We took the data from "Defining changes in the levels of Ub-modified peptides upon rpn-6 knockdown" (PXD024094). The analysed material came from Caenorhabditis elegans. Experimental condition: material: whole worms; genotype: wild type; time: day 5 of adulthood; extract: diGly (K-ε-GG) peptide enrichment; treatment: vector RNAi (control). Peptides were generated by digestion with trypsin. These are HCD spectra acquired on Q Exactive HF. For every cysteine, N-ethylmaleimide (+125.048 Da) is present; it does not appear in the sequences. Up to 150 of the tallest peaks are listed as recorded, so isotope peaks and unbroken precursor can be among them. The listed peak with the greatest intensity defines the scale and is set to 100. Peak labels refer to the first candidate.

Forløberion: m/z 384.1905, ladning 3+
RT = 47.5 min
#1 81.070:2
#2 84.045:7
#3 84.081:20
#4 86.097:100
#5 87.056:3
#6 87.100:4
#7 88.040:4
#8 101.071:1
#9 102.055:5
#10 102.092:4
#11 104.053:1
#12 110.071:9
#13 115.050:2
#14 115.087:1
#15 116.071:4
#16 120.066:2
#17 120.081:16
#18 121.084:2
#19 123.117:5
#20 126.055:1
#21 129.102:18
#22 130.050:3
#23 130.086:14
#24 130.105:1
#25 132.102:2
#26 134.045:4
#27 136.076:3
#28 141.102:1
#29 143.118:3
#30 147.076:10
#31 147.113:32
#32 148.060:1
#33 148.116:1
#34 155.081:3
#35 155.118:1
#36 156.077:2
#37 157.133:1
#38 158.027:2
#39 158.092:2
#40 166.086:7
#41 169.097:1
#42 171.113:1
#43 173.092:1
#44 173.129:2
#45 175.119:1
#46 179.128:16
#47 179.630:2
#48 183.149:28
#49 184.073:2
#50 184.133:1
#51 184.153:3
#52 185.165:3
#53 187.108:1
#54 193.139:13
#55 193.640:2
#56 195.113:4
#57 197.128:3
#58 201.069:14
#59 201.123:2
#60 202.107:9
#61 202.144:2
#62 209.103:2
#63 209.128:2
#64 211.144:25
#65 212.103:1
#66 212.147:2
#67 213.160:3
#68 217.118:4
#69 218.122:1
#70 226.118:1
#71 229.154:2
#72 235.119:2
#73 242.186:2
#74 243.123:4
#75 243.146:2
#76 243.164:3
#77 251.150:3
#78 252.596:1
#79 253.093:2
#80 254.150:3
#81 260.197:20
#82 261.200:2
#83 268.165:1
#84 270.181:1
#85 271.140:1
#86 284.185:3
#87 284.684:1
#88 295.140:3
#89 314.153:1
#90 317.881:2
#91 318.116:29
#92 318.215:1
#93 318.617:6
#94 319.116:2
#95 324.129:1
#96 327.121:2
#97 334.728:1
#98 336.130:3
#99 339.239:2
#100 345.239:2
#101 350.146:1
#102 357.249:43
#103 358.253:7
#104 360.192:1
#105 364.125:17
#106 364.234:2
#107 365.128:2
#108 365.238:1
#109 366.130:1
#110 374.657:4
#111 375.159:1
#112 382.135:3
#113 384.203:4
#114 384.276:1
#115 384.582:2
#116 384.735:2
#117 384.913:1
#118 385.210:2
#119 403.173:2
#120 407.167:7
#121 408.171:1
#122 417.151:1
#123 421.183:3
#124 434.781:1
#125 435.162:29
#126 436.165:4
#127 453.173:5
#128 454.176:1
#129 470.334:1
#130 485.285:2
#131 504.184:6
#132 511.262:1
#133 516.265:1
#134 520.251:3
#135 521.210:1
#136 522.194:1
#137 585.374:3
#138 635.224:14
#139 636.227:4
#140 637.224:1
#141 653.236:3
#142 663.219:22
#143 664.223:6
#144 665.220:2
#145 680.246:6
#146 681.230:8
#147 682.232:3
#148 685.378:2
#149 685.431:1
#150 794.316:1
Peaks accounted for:
147.113: y1 +K
260.197: y2 +L
357.249: y3 +P
179.128: y3 2+
470.334: y4 +I
511.262: y8 2+
382.135: b3 +EDH
453.173: b4 +A
681.230: b5 +C
794.316: b6 +I
129.102: y1-H2O
130.086: y1-NH3
242.186: y2-H2O
339.239: y3-H2O
364.125: b3-H2O
435.162: b4-H2O
663.219: b5-H2O
102.055: a1
653.236: a5
183.149: internal IP-CO
209.103: internal HA
211.144: internal IP
253.093: internal DH
324.129: internal DHA
84.045: imm E-H2O
84.081: imm K-NH3
86.097: imm L/I
88.040: imm D
110.071: imm H
87.100: imm L/I 13C
130.105: y1-H2O 13C
148.116: y1 13C
179.630: y3 2+ 13C
184.153: internal IP-CO 13C
212.147: internal IP 13C
261.200: y2 13C
358.253: y3 13C
365.128: b3-H2O 13C
366.130: b3-H2O 13C2
436.165: b4-H2O 13C
454.176: b4 13C
664.223: b5-H2O 13C
665.220: b5-H2O 13C2
682.232: b5 13C
Leading candidate: EDHACIPLK
ID confidence: tentative
Next best: EDHACIPIK (tentative)
Leucine and isoleucine cannot be told apart here.
Precursor neutral mass: 1149.550 Da